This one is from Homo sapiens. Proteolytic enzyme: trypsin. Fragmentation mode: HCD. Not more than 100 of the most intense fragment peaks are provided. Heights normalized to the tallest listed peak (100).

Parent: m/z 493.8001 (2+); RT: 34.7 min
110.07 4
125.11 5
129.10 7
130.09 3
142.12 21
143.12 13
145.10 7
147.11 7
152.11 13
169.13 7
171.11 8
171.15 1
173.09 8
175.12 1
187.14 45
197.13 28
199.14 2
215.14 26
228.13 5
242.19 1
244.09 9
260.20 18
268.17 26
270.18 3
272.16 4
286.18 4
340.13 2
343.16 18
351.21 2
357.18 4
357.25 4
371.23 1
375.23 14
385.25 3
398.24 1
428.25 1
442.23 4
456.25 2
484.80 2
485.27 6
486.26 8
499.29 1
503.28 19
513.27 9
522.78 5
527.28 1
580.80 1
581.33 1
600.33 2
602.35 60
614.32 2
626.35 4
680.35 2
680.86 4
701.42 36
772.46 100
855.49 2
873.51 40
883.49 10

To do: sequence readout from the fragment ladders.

Precursor: m/z 493.8001; charge: 2+; neutral mass: 985.586 Da.

The y series is read from the C-terminus and starts from water plus a proton (19.018):
y1 147.11: +128.09 = K
y2 260.20: +113.09 = L/I
y3 375.23: +115.03 = D
y4 503.28: +128.05 = Q
y5 602.35: +99.07 = V
y6 701.42: +99.07 = V
y7 772.46: +71.04 = A
y8 873.51: +101.05 = T
From the last y ion up to MH+: 113.08 = L/I

Take a proton (1.007) as the start and read the b series from the N-terminus:
b2 215.14: +214.13 = a gap that fits L/I + T (order open)
b3 286.18: +71.04 = A
b4 385.25: +99.07 = V

Peptide match LTAVVQDLK; calc. mass 985.581 Da. The masses do not tell L from I, so that choice is not read from the ladders.

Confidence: very high, 99%
Annotated peaks: 772.46 -> y7+; 602.35 -> y5+; 187.14 -> a2+; 873.51 -> y8+; 701.42 -> y6+; 197.13 -> b2-H2O+; 215.14 -> b2+; 268.17 -> b3-H2O+; 503.28 -> y4+; 343.16 -> internal VQD; 260.20 -> y2+; 375.23 -> y3+; 143.12 -> internal AV-CO; 244.09 -> internal QD; 486.26 -> y4-NH3+; 171.11 -> internal AV; 173.09 -> internal TA; 129.10 -> y1-H2O+; 147.11 -> y1+; 145.10 -> internal TA-CO; 485.27 -> y4-H2O+; 228.13 -> internal VQ; 272.16 -> internal TAV; 357.18 -> internal QDL; 357.25 -> a4+; 286.18 -> b3+; 442.23 -> internal VVQD; 385.25 -> b4+; 270.18 -> internal AVV; 130.09 -> y1-NH3+; 456.25 -> internal VQDL; 351.21 -> y6++; 855.49 -> y8-H2O+; 199.14 -> internal VV; 484.80 -> p-H2O++; 242.19 -> y2-H2O+; 371.23 -> internal TAVV; 171.15 -> internal VV-CO; 428.25 -> y8-H2O++; 398.24 -> internal AVVQ